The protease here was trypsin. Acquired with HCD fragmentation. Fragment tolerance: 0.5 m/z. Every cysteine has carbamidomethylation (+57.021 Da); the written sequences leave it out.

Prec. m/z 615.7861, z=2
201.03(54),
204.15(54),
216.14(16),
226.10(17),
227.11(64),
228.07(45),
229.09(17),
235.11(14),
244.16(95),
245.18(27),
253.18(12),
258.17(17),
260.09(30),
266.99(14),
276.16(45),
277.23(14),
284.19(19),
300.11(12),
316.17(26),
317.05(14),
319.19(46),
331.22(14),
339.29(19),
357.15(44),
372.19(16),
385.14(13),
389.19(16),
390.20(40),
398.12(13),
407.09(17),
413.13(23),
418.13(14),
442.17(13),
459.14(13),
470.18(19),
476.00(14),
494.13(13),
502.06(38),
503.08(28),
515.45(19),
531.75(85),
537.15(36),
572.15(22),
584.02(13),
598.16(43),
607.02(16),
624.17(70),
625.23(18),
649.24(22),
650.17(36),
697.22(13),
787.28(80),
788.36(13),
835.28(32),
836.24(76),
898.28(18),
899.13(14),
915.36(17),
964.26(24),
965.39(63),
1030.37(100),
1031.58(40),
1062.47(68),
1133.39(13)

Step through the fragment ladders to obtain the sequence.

Precursor: m/z 615.7861; charge: 2+; neutral mass: 1229.558 Da.

y series, C-terminal end first, starting from the mass of water plus a proton (19.018):
y2 204.15: +185.13 = perhaps A + N, or G + K/Q (order unknown)
y3 319.19: +115.04 = D
y4 390.20: +71.01 = A
y5 537.15: +146.95 = F
y6 624.17: +87.02 = S
y7 787.28: +163.11 = Y
y8 915.36: +128.08 = K/Q
y9 1030.37: +115.01 = D
The gap from the last y ion to the whole peptide (MH+) is 200.19, which corresponds to perhaps A + E, or L/I + S, or T + V (order unknown)

b series | from N-terminus | start H+ (1.007):
b2 201.03: +200.02 = perhaps A + E, or L/I + S, or T + V (order unknown)
b3 316.17: +115.14 = D

Combined: [200.02 Da]D(K/Q)YSFAD[185.13 Da]. These steps give only the mass of each gap.

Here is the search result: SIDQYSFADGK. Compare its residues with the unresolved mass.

200.02: SI, 200.116 by calculation
185.13: GK, 185.116 by calculation
Calculated mass 1229.556 Da; observed 1229.558 Da.

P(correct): 99%
Ion assignments:
| m/z | ion |
|---|---|
| 204.15 | y2+ |
| 319.19 | y3+ |
| 390.20 | y4+ |
| 537.15 | y5+ |
| 624.17 | y6+ |
| 787.28 | y7+ |
| 915.36 | y8+ |
| 1030.37 | y9+ |
| 572.15 | y10++ |
| 201.03 | b2+ |
| 316.17 | b3+ |
| 372.19 | y4-H2O+ |
| 898.28 | y8-NH3+ |
| 625.23 | y6+ isotope |
| 788.36 | y7+ isotope |